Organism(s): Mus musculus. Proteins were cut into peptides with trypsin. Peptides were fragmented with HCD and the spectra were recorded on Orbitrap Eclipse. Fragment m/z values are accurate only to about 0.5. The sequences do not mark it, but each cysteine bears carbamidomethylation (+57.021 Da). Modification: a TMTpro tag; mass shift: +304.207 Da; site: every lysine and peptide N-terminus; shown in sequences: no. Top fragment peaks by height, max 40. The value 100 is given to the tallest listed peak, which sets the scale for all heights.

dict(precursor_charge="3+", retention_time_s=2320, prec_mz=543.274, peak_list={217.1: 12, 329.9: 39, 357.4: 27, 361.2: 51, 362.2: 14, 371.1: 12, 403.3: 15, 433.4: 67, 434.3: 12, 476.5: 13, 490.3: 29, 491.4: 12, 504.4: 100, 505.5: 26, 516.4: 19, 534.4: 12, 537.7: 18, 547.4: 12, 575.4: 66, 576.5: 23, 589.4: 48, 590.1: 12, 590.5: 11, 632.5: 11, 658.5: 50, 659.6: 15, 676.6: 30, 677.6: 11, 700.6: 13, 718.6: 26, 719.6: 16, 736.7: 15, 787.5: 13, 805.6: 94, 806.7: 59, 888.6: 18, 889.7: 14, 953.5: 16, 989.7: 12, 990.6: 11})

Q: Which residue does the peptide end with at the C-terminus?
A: Arginine, written R.

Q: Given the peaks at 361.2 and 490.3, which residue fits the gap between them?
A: Gap of 129.1 observed, consistent with residue mass 129.0 for glutamate (E).

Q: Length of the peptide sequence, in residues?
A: A total of 11 residues.

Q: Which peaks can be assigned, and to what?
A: 504.4: b2; 805.6: y6; 433.4: b1; 575.4: b3; 806.7: y6 iso1; 361.2: y2; 658.5: b4-18; 589.4: y4; 676.6: b4; 490.3: y3; 505.5: b2 iso1; 718.6: y5 or b10-18^2; 576.5: b3 iso1; 537.7: p-18^3; 659.6: b4-18 iso1; 403.3: y6^2 or b5-18^2; 362.2: y2 iso1; 476.5: a2 or y7^2; 491.4: y3 iso1; 434.3: b1 iso1; 547.4: a3; 677.6: b4 iso1

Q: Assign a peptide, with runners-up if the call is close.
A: QAATM(ox)SEVEWR (near certain)

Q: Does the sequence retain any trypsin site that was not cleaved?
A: None present.

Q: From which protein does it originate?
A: Signal recognition particle subunit SRP68 (Srp68, Q8BMA6), residues 288 to 298.

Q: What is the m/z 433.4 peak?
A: Peak at m/z 433.4, assigned b1: the first residue (Q), charge 1+.